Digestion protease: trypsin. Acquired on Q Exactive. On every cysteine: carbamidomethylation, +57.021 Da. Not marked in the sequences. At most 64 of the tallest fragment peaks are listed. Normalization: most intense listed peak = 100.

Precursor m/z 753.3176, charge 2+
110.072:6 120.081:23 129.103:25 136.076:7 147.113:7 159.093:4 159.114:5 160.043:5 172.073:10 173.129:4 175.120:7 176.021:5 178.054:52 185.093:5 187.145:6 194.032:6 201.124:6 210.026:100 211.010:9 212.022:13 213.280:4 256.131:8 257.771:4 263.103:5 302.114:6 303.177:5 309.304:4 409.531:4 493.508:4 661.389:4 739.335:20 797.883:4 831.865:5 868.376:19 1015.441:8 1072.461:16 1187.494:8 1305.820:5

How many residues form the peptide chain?
It contains 13 residues.

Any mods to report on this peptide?
No, nothing to report.

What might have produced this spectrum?
GNFDGFESGYEQR
Posterior probability: 0.99

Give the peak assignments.
imm. F	120.081
imm. Y	136.076
b2	172.073
y1	175.120
b3-17	302.114
y2	303.177
y6	739.335
y7	868.376
y8	1015.441
y9	1072.461
y10	1187.494

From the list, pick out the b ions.
b2.

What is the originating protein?
ABC transporter F family member 4 (ABCF4, Q9M1H3), residues 399 to 411.